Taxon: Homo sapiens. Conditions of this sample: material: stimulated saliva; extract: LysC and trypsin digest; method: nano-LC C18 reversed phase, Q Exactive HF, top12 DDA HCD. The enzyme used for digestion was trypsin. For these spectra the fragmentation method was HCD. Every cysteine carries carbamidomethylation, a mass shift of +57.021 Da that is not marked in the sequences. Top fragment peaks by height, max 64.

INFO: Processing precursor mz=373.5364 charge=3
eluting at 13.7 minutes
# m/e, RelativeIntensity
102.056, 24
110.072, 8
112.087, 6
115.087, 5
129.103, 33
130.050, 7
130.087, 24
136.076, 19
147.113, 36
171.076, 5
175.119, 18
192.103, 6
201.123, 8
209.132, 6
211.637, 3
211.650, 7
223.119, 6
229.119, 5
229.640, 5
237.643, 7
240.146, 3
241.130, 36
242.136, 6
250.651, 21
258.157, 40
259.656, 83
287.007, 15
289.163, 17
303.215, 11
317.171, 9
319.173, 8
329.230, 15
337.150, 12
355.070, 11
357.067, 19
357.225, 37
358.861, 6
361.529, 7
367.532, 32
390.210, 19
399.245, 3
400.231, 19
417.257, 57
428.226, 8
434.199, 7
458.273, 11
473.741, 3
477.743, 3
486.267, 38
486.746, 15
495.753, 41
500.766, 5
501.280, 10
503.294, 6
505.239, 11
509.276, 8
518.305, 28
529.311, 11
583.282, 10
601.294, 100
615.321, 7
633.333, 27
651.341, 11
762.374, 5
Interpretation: TRVEDTNRK
Confidence in the match: 0.99
PTMs: none | Molecular formula: C44H79N17O17 | Monoisotopic mass: 1117.5840 Da | Intensity explained: 71% | Bond coverage: 8 of 8 | Source protein: Periplakin (PPL, O60437) | Protein positions: 588-596 | Order taken from the database: none
Labelled peaks:
ion	m/z
immonium E	102.056
immonium R-NH3	112.087
y1-H2O	129.103
y1-NH3	130.087
y1	147.113
internal-VE-CO	201.123
y3^2	209.132
internal-VE	229.119
b2-H2O	240.146
b2-NH3	241.130
y4-H2O^2	250.651
b2	258.157
y4^2	259.656
y2	303.215
y5^2	317.171
a3	329.230
b3	357.225
prec-H2O^3	367.532
y3-H2O	399.245
y3-NH3	400.231
y3	417.257
a4	458.273
b8-H2O^2	477.743
b4	486.267
b8^2	486.746
y8-NH3^2	500.766
y4-NH3	501.280
y8^2	509.276
y4	518.305
b5-H2O	583.282
b5	601.294
y5-H2O	615.321
y5	633.333
y6	762.374